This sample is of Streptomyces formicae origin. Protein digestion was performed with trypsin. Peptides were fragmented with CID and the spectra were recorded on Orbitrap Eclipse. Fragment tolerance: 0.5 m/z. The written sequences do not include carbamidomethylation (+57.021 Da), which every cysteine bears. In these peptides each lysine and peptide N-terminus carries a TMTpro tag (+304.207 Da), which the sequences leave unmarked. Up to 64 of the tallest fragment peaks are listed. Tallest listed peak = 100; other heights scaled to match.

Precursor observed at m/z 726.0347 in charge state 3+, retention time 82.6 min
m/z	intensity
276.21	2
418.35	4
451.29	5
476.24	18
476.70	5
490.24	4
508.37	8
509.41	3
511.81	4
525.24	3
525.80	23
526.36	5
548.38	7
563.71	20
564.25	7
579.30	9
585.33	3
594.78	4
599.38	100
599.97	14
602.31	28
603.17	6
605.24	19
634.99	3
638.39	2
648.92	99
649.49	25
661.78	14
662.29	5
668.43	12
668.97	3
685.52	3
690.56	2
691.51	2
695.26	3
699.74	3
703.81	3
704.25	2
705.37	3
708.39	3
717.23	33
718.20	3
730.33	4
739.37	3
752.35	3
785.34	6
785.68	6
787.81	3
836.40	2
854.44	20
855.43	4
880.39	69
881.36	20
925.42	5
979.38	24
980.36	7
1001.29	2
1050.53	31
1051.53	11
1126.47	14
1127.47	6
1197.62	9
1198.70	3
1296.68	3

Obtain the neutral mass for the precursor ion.
2175.082 Da = 3 × (m/z − 1.00728).

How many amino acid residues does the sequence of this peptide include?
The peptide is 16 residues long.

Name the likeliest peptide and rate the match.
LYGTDPVFVYDPNDTR
Confidence: confident, 99%

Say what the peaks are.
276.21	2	y2
418.35	4	b1
451.29	5	unassigned
476.24	18	b6++
476.70	5	unassigned
490.24	4	y8++
508.37	8	unassigned
509.41	3	unassigned
511.81	4	unassigned
525.24	3	unassigned
525.80	23	b7++
526.36	5	unassigned
548.38	7	unassigned
563.71	20	y9++
564.25	7	unassigned
579.30	9	unassigned
585.33	3	unassigned
594.78	4	unassigned
599.38	100	b8++
599.97	14	unassigned
602.31	28	y5
603.17	6	y5 iso1
605.24	19	unassigned
634.99	3	unassigned
638.39	2	b3
648.92	99	b9++
649.49	25	unassigned
661.78	14	y11++
662.29	5	unassigned
668.43	12	unassigned
668.97	3	unassigned
685.52	3	unassigned
690.56	2	unassigned
691.51	2	unassigned
695.26	3	unassigned
699.74	3	unassigned
703.81	3	unassigned
704.25	2	unassigned
705.37	3	unassigned
708.39	3	unassigned
717.23	33	y6
718.20	3	y6 iso1
730.33	4	b10++
739.37	3	b4
752.35	3	unassigned
785.34	6	unassigned
785.68	6	unassigned
787.81	3	unassigned
836.40	2	unassigned
854.44	20	b5
855.43	4	b5 iso1
880.39	69	y7
881.36	20	y7 iso1
925.42	5	unassigned
979.38	24	y8
980.36	7	y8 iso1
1001.29	2	unassigned
1050.53	31	b7
1051.53	11	b7 iso1
1126.47	14	y9
1127.47	6	y9 iso1
1197.62	9	b8
1198.70	3	b8 iso1
1296.68	3	b9

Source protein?
Kinase protein (KY5_6289, A0A291QIF5), residues 241 to 256.

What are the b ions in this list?
b1, b3, b4, b5, b6, b7, b8, b9 and b10.

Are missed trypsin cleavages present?
Missed cleavages: none.